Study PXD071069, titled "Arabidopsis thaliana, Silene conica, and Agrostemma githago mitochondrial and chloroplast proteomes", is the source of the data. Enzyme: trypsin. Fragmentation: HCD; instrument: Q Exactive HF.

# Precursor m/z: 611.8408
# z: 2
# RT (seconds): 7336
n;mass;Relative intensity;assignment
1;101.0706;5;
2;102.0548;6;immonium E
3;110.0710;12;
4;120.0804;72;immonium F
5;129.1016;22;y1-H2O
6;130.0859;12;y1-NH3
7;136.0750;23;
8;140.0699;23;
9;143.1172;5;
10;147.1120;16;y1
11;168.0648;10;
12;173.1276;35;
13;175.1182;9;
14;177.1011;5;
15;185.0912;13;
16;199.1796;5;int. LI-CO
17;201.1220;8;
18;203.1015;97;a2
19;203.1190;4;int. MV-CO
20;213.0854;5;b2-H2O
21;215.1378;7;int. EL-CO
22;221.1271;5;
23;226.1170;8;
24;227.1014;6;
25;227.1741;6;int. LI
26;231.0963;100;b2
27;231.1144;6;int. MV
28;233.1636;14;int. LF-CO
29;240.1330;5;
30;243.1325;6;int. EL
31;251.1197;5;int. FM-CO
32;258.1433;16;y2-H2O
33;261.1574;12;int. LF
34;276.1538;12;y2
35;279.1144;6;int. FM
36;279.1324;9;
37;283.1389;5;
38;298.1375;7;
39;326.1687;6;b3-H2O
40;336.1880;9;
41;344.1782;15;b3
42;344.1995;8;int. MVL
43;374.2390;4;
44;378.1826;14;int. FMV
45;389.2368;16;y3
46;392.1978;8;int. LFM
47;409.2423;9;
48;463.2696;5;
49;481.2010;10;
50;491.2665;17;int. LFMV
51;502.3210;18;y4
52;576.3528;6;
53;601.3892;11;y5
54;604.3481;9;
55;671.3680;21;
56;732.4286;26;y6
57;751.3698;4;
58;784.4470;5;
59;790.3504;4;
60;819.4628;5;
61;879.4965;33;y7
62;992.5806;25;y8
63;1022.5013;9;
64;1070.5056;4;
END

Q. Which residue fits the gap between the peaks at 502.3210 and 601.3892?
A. Gap: 99.0682 | Match: valine (V) | Residue mass: 99.0684

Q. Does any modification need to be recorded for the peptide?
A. No modifications to list.

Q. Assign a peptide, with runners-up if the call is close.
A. TELFMVLIEK
Probability: 0.99

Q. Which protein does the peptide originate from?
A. CBBY-like protein (CBBY, Q94K71, Arabidopsis thaliana), residues 162 to 171; the same sequence is also encoded elsewhere (other genes: 4).

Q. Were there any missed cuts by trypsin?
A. No, none.